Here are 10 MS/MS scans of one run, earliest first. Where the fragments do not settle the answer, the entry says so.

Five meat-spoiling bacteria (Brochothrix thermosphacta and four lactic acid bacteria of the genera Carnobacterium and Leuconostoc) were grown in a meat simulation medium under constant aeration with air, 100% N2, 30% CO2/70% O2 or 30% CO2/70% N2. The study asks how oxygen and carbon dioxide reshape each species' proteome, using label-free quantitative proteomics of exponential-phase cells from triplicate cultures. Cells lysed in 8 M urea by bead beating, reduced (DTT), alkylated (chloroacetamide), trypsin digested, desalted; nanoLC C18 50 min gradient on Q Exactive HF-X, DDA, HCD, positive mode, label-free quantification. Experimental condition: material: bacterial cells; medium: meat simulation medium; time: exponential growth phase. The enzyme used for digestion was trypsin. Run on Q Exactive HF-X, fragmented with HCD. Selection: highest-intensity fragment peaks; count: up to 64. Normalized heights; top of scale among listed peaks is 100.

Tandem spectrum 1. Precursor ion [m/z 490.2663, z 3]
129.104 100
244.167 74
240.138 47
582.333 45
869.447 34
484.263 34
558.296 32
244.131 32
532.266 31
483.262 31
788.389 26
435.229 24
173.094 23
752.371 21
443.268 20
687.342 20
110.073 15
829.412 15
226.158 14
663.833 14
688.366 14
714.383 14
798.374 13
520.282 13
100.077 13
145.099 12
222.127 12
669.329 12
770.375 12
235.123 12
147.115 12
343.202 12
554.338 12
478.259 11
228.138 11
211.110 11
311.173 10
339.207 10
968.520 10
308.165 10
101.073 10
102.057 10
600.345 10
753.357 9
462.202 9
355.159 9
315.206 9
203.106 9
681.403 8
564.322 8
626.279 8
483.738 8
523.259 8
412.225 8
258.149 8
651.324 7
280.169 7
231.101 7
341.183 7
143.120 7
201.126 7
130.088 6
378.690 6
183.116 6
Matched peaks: nothing assigned
Proposed sequence: unassigned

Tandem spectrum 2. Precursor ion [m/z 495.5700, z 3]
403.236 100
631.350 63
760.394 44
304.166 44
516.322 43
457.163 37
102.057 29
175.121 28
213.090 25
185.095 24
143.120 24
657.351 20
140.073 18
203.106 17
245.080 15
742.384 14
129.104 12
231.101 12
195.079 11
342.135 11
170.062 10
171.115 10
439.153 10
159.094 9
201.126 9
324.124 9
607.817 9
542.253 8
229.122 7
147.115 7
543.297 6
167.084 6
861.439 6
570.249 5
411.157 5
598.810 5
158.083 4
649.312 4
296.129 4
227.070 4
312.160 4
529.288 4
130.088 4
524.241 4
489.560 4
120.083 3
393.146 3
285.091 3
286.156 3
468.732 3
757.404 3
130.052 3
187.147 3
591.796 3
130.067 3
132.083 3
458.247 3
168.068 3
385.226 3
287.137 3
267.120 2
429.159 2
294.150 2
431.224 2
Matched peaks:
- 130.088: y1-17
- 147.115: y1
- 159.094: imm. W
- 294.150: y2
- 489.560: parent-17^3+
- 591.796: y10^2+
- 649.312: y11^2+
Proposed sequence: WDTLEKDNSTM(ox)K at M+1
Estimated confidence: 0.25
Runners-up: none

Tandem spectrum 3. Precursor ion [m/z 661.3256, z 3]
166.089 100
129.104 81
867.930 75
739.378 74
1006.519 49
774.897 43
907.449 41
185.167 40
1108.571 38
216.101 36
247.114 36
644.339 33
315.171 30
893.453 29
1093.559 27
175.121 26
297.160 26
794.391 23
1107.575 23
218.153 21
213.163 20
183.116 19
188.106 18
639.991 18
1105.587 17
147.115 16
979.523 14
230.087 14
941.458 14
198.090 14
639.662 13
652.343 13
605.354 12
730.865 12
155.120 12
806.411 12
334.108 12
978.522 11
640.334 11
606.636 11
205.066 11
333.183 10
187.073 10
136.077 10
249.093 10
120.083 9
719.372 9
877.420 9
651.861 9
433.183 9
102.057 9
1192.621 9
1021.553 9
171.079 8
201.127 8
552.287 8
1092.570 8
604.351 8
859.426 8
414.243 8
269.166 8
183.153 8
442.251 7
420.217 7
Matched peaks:
- 102.057: imm. E
- 136.077: imm. Y
- 175.121: y1
- 183.116: b2-64
- 247.114: b2
- 334.108: internal M(ox)GE
- 433.183: b4
- 552.287: y4
- 639.662: parent-64^3+
- 639.991: parent-64^3+ isotope
- 730.865: y12-17^2+
- 739.378: y12^2+
- 774.897: y13^2+
- 794.391: y6
- 867.930: y15^2+
- 893.453: y7
- 941.458: y16^2+
- 1021.553: y8
Proposed sequence: VM(ox)GEAPTEEKVNQYVDR at M+1
Estimated confidence: 0.99
Runners-up: none
Intensity explained: 33%
Bond coverage: 9 of 16
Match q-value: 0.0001

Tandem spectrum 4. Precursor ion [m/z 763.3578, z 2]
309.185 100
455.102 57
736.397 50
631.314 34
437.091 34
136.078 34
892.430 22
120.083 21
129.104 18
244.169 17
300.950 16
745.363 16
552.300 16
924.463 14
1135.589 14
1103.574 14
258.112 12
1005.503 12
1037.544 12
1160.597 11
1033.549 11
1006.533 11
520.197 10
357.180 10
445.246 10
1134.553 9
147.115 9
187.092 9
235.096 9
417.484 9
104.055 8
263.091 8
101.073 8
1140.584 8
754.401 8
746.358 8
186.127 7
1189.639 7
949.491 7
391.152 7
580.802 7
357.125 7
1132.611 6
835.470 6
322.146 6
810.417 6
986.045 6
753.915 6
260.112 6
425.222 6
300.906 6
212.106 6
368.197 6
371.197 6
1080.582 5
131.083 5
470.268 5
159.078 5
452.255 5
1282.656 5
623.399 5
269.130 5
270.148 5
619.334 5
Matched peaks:
- 101.073: imm. Q
- 104.055: imm. M
- 120.083: imm. F
- 129.104: y1-18
- 147.115: y1
- 186.127: y2-18
- 235.096: a2
- 263.091: b2
- 391.152: b3
- 520.197: b4
- 631.314: y6
- 745.363: y7
- 892.430: y8
- 1005.503: y9
- 1134.553: y10
Proposed sequence: MMQEIFNPNDTGK at M+1
Estimated confidence: 0.99
Runners-up: none
Intensity explained: 24%
Bond coverage: 7 of 12
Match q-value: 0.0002

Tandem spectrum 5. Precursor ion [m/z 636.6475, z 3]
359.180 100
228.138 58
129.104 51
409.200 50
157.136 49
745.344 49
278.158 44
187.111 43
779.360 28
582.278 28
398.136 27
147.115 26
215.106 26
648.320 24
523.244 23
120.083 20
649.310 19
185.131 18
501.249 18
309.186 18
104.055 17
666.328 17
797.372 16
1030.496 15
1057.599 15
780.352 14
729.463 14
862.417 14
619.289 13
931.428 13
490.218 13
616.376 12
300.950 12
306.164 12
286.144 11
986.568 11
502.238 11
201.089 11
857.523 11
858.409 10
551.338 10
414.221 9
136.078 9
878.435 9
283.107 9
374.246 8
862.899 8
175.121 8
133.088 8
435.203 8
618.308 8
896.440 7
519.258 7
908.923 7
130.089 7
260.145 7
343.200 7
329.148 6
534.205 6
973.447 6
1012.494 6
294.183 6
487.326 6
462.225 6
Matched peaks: nothing assigned
Proposed sequence: no confident match

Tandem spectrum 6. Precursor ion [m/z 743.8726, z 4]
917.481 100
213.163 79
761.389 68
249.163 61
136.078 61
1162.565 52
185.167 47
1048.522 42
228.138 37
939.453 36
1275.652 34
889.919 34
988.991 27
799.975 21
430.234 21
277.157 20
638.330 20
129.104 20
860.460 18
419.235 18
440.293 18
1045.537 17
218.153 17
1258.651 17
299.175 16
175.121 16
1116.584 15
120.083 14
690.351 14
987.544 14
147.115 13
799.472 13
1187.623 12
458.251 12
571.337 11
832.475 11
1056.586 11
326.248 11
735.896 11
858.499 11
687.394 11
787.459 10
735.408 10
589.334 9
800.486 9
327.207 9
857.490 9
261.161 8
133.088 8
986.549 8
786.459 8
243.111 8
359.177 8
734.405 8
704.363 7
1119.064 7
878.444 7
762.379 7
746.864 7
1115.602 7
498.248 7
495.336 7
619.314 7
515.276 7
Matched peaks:
- 120.083: imm. F
- 136.078: imm. Y
- 175.121: y1
- 249.163: a2
- 277.157: b2
- 498.248: y14^3+
- 619.314: y5
- 690.351: y6
- 746.864: y14^2+
- 889.919: y17^2+
- 939.453: y18^2+
- 988.991: y19^2+
- 1045.537: y20^2+
- 1119.064: y21^2+
Proposed sequence: YLSENQFLVVGNDHLGHGDSVATVEDR at M+1
Estimated confidence: 0.90
Runners-up: none
Intensity explained: 26%
Bond coverage: 10 of 26
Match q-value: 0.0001

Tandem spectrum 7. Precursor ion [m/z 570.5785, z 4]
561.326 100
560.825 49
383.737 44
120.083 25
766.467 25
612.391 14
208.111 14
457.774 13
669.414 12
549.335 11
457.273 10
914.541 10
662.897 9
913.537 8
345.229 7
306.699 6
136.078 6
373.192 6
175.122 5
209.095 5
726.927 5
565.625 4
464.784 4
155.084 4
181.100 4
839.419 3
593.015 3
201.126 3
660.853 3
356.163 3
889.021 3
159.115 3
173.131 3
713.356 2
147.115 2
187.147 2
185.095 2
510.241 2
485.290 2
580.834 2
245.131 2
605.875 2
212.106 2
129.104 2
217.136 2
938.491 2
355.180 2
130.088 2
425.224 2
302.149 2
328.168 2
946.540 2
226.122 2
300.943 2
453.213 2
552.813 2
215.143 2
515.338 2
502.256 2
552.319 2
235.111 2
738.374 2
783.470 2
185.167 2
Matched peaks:
- 129.104: y1-18
- 130.088: y1-17
- 147.115: y1
- 173.131: a2
- 201.126: b2
- 502.256: b5
- 549.335: y9^2+
- 593.015: y15^3+
- 605.875: y10^2+
- 662.897: y11^2+
- 713.356: b7
- 726.927: y12^2+
- 783.470: y13^2+
- 889.021: y15^2+
- 946.540: y16^2+
Proposed sequence: LSSVDPNLQNIPIRLEEGRK at M+1
Estimated confidence: 0.90
Runners-up: none
Intensity explained: 11%
Bond coverage: 9 of 19
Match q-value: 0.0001

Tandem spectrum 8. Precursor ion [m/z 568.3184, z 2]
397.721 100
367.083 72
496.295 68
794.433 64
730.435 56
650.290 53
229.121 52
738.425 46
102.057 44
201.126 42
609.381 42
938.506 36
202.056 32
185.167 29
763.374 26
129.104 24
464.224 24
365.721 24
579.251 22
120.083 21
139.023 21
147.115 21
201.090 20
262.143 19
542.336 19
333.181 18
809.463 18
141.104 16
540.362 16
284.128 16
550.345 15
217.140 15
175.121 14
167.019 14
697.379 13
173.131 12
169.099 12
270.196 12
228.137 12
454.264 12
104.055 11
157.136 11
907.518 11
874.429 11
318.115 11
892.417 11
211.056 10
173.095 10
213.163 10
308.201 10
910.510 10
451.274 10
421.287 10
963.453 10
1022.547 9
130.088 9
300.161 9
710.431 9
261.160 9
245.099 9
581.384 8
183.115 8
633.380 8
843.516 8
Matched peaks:
- 104.055: imm. M
- 175.121: y1
- 201.126: a2
- 229.121: b2
- 270.196: y2-18
- 365.721: y6-64^2+
- 397.721: y6^2+
- 451.274: y3
- 454.264: y7^2+
- 550.345: y4
- 633.380: y5-64
- 697.379: y5
- 730.435: y6-64
- 794.433: y6
- 843.516: y7-64
- 907.518: y7
- 1022.547: y8
Proposed sequence: LDLPM(ox)VYIR
Estimated confidence: 0.99
Runners-up: none
Mass error: +10.1 ppm
Intensity explained: 32%
Bond coverage: 7 of 8
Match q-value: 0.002

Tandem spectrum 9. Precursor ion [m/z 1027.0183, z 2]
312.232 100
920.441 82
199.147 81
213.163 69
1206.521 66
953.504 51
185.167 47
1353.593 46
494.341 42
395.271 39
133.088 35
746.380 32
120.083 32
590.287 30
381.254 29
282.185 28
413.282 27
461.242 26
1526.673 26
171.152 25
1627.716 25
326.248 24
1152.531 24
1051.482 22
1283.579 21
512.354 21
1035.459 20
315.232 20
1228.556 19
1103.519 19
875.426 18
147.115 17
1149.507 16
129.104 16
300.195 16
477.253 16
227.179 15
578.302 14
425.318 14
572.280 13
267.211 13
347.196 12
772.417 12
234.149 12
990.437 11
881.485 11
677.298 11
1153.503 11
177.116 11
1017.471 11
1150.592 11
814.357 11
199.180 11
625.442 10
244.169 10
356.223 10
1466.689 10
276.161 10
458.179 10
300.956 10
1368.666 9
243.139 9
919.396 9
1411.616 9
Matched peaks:
- 129.104: y1-18
- 147.115: y1
- 171.152: a2
- 199.147: b2
- 234.149: y2
- 312.232: b3
- 326.248: internal VLL
- 425.318: b4
- 477.253: y4
- 578.302: y5
- 814.357: y15^2+
- 920.441: y8
- 1051.482: y9
- 1152.531: y10
- 1283.579: y11
- 1526.673: y14
- 1627.716: y15
Proposed sequence: VVLLTN(deam)GAMTMPNMTGWSK at M+1
Estimated confidence: 0.90
Runners-up: none
Intensity explained: 34%
Bond coverage: 12 of 18

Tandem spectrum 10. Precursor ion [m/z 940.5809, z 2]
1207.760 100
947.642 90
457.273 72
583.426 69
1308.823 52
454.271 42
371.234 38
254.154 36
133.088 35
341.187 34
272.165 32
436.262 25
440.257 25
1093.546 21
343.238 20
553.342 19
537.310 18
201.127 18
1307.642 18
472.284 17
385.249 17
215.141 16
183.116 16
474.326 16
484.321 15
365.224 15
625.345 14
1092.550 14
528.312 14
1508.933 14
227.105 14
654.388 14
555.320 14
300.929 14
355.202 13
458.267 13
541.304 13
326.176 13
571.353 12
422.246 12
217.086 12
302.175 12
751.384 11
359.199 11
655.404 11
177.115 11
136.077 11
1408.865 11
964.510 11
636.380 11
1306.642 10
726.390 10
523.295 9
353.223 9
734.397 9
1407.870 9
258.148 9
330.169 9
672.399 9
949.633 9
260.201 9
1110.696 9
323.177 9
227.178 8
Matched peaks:
- 136.077: imm. Y
- 183.116: b2-18
- 201.127: b2
- 227.178: internal LI
- 254.154: b3-18
- 258.148: internal SAV
- 260.201: y2
- 272.165: b3
- 302.175: internal TVT
- 343.238: a4
- 353.223: b4-18
- 359.199: internal SAVT
- 365.224: internal PPGI
- 371.234: b4
- 454.271: b5-18
- 472.284: b5
- 474.326: y9^2+
- 553.342: b6-18
- 571.353: b6
- 583.426: y5
- 625.345: internal PYPPGI
- 654.388: b7-18
- 672.399: b7
- 947.642: y9
- 1207.760: y11
- 1308.823: y12
- 1407.870: y13
- 1408.865: y13 isotope
- 1508.933: y14
Proposed sequence: ISAVTVTPYPPGIPLILK at M+1
Estimated confidence: 0.99
Runners-up: none
Intensity explained: 56%
Bond coverage: 9 of 17
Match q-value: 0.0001